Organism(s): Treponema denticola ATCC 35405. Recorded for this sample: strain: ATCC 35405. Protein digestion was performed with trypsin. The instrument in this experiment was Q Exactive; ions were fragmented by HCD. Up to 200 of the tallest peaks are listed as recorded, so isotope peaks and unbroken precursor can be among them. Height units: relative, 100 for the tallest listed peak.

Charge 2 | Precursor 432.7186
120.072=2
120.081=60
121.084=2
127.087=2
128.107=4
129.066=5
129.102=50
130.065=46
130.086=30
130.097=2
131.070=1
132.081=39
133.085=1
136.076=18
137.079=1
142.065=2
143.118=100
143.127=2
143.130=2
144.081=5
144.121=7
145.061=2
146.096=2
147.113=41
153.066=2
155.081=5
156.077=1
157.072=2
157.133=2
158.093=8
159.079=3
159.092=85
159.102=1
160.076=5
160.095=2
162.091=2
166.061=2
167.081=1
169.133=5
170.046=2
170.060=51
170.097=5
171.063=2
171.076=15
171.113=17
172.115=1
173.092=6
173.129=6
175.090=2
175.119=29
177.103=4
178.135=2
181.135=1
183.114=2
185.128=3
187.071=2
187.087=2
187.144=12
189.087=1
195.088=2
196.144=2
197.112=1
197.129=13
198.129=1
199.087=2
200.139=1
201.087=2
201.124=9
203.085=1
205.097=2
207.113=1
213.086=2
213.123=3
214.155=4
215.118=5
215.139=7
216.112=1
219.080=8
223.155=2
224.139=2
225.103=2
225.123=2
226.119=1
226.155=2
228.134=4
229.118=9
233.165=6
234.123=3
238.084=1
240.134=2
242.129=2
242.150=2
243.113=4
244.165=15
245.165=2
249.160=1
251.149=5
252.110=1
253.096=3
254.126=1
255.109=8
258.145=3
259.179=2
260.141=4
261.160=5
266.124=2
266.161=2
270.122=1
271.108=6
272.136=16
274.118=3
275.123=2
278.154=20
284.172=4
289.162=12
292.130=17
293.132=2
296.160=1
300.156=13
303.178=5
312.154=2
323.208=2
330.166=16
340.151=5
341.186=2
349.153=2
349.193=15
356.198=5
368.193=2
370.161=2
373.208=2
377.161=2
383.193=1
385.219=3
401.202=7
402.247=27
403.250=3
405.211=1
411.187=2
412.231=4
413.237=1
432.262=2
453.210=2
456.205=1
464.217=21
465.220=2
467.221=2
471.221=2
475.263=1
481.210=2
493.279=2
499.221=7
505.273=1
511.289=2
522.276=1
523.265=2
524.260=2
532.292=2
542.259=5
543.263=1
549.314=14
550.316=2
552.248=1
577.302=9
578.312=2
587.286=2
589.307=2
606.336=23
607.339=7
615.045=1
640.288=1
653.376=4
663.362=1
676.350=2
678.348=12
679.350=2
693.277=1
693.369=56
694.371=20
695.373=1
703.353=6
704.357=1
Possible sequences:
1) WTIDAMK (almost certain)
Modifications: none
Share of listed intensity explained: 25%
Cleavages seen: 6 of 6
Species: Treponema denticola
Observed mass: 863.423 Da
Assigned peaks:
129.102  y1-H2O
130.086  y1-NH3
147.113  y1
159.092  immonium W
160.095  immonium W isotope
260.141  a2
270.122  b2-H2O
278.154  y2
300.156  IDA internal
312.154  TID-H2O internal
330.166  TID internal
349.193  y3
401.202  TIDA internal
464.217  y4
465.220  y4 isotope
577.302  y5
587.286  b5
678.348  y6
679.350  y6 isotope
Probably mixed in: GLSGFLNR, 2+, precursor 432.24. Ions: b2 171.113, y1 175.119, b3 258.145, y2 289.162, y3 402.247, y4 549.314, y5 606.336, y6 693.369